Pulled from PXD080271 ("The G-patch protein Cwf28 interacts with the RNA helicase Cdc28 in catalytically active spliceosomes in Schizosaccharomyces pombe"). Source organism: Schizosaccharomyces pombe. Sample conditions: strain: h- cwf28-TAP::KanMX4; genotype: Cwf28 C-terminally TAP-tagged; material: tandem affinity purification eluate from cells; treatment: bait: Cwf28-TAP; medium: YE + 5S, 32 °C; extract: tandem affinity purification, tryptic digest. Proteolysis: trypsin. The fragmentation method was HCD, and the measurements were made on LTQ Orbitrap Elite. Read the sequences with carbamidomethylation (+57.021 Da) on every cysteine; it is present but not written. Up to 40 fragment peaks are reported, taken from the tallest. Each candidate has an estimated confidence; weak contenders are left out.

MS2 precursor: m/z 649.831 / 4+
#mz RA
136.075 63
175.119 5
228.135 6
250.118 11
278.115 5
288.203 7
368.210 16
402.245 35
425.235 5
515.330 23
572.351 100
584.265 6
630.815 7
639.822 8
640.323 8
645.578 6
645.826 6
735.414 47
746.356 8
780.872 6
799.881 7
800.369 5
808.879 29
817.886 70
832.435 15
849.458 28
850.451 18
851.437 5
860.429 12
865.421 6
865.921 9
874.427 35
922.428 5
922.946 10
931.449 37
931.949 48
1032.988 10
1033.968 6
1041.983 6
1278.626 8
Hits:
1) ETEVHEKPSQLPDSGLNYGLNIR 90%
Mods: none
Theoretical neutral mass: 2595.2929 Da
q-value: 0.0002
Organism: Schizosaccharomyces pombe
Neutral mass: 2595.295 Da
Order not shown by the fragments: E1-L11, P12-G15
Assignments:
y5: 572.351
b15 2+: 817.886
Imm-Y: 136.075
b17 2+ 13C: 931.949
y6: 735.414
b17 2+: 931.449
b16 2+: 874.427
y3: 402.245
b15-H2O 2+: 808.879
y7: 849.458
y4: 515.330
y6 2+: 368.210
y7-NH3: 832.435
NY-CO internal: 250.118
b19-NH3 2+: 1032.988
b16-NH3 2+: 865.921
b11 2+ 13C: 640.323
b11: 1278.626
b11 2+: 639.822
y2: 288.203
b11-H2O 2+: 630.815
PDSGLN internal: 584.265
precursor-NH3 4+: 645.578
b16-H2O 2+: 865.421
precursor-NH3 4+ 13C: 645.826
LN internal: 228.135
y1: 175.119
y7 2+: 425.235
NY internal: 278.115